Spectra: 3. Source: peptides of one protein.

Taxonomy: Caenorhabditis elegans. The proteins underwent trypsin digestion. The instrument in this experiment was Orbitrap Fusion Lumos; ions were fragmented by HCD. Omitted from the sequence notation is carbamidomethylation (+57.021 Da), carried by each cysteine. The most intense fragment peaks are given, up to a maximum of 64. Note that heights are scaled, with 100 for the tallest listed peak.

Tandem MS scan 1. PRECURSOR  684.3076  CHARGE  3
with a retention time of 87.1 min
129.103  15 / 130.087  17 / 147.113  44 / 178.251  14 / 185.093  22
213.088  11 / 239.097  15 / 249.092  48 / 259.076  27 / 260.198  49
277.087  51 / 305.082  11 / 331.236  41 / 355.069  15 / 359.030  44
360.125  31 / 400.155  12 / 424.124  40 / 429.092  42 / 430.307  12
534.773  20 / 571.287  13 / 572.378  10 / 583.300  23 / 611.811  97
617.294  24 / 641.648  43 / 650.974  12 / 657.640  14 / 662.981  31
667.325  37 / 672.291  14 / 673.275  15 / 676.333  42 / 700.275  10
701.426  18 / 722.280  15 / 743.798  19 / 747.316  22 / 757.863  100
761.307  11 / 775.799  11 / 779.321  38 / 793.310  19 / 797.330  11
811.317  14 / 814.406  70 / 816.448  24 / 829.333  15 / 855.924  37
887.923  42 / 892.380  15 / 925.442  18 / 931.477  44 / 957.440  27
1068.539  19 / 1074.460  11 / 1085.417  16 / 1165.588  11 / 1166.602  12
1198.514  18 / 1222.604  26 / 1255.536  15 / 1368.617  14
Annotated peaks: 147.11 -> y1; 260.20 -> y2; 331.24 -> y3; 430.31 -> y4; 572.38 -> y6; 701.43 -> y7; 816.45 -> y8; 931.48 -> y9; 1068.54 -> y10; 534.77 -> y10 2+; 1165.59 -> y11; 583.30 -> y11 2+; 1222.60 -> y12; 611.81 -> y12 2+; 676.33 -> y13 2+; 757.86 -> y14 2+; 814.41 -> y15 2+; 887.92 -> y16 2+; 277.09 -> b2; 424.12 -> b3; 700.28 -> b5; 775.80 -> b13 2+; 811.32 -> b14 2+; 129.10 -> y1-H2O; 130.09 -> y1-NH3; 667.33 -> y13-H2O 2+; 855.92 -> y16-CH4SO 2+; 213.09 -> b2-CH4SO; 259.08 -> b2-H2O; 360.13 -> b3-CH4SO; 249.09 -> a2; 662.98 -> parent-CH4SO 3+
Possible sequences:
1. M(ox)EM(ox)LYEGPHDDEAAVAIK (99%)

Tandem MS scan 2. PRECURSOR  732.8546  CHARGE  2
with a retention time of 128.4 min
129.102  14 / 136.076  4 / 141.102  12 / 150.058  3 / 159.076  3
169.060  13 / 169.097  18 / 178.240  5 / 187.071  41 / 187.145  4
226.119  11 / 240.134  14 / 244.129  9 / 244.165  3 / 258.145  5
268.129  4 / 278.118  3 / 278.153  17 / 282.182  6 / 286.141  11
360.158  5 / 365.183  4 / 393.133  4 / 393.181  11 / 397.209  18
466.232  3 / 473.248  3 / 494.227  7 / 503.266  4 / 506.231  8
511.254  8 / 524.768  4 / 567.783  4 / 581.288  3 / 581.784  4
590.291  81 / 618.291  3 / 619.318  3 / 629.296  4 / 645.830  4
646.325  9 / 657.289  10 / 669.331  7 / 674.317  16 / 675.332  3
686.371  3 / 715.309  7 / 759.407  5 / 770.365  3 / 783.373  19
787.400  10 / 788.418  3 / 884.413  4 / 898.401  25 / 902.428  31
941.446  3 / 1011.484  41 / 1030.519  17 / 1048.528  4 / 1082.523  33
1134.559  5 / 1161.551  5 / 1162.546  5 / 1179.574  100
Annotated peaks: 150.06 -> y1; 278.15 -> y2; 393.18 -> y3; 669.33 -> y5; 783.37 -> y6; 898.40 -> y7; 1011.48 -> y8; 1082.52 -> y9; 1179.57 -> y10; 590.29 -> y10 2+; 187.07 -> b2; 286.14 -> b3; 1162.55 -> y10-NH3; 581.29 -> y10-H2O 2+; 581.78 -> y10-NH3 2+; 169.06 -> b2-H2O; 268.13 -> b3-H2O; 365.18 -> b4-H2O; 941.45 -> b9-H2O; 159.08 -> a2; 258.15 -> a3; 141.10 -> int. PA-CO; 169.10 -> int. PA; 244.13 -> int. DK; 282.18 -> int. PAL; 397.21 -> int. PALD; 511.25 -> int. PALDN; 674.32 -> int. PALDNY; 136.08 -> imm. Y
Possible sequences:
1. EGVPALDNYLDKM (99%)

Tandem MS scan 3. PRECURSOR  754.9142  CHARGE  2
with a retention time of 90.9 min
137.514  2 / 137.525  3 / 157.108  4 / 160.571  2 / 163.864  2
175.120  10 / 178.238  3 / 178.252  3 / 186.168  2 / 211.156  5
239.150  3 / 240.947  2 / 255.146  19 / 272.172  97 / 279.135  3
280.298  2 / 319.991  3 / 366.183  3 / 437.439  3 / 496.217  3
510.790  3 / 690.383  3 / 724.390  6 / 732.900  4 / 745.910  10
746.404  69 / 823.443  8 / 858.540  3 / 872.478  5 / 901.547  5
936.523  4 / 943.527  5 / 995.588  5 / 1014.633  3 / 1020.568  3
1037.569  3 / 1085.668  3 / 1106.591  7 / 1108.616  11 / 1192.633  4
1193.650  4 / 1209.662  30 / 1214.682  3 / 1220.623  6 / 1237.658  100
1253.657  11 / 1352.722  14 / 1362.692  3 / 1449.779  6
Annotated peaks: 175.12 -> y1; 272.17 -> y2; 872.48 -> y8; 943.53 -> y9; 1106.59 -> y10; 1253.66 -> y11; 1352.72 -> y12; 724.39 -> b6; 823.44 -> b7; 936.52 -> b8; 1037.57 -> b9; 1108.62 -> b10; 1237.66 -> b11; 157.11 -> y1-H2O; 255.15 -> y2-NH3; 239.15 -> b2-NH3; 1020.57 -> b9-NH3; 1220.62 -> b11-NH3; 1209.66 -> a11; 745.91 -> parent-H2O 2+; 746.40 -> parent-NH3 2+
Possible sequences:
1. RVFYASVLTAEPR (99%)

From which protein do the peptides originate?
Elongation factor 2 (eef-2, P29691).

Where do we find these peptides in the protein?
MEMLYEGPHDDEAAVAIK (363-380), RVFYASVLTAEPR (721-733), EGVPALDNYLDKM (840-852).

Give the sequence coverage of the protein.
44 of the 852 residues, or 5%.